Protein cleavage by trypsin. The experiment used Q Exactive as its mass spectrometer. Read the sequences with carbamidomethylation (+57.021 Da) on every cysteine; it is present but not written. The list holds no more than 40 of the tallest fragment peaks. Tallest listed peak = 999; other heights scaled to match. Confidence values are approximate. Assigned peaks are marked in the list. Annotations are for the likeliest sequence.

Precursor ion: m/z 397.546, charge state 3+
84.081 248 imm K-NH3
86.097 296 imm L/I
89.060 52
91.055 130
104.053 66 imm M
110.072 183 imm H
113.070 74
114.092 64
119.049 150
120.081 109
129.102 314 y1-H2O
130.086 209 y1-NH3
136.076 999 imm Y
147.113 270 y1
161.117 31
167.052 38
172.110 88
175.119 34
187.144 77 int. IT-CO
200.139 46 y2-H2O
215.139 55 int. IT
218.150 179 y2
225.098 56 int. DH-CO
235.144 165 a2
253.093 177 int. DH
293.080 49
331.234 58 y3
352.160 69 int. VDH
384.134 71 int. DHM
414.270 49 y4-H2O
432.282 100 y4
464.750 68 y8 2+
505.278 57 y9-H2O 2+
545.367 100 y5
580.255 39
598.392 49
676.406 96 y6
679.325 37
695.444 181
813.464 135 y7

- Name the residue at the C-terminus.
  Lysine, symbol K.

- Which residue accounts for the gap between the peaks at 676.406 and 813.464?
  Gap of 137.058 observed, consistent with residue mass 137.059 for histidine (H).

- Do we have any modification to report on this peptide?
  No, none to report.

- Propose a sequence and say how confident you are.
    YVDHMITLAK, 99%

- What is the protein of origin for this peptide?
  Large ribosomal subunit protein bL17c (PHYPA_017687, A0A2K1JN78, Physcomitrium patens), residues 143 to 152 (shared; other genes: 2).

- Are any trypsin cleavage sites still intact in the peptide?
  No.

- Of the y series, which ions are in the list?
  y1, y2, y3, y4, y5, y6, y7 and y8.

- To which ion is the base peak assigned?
  You are looking at imm Y at m/z 136.076, which corresponds to the immonium ion of tyrosine.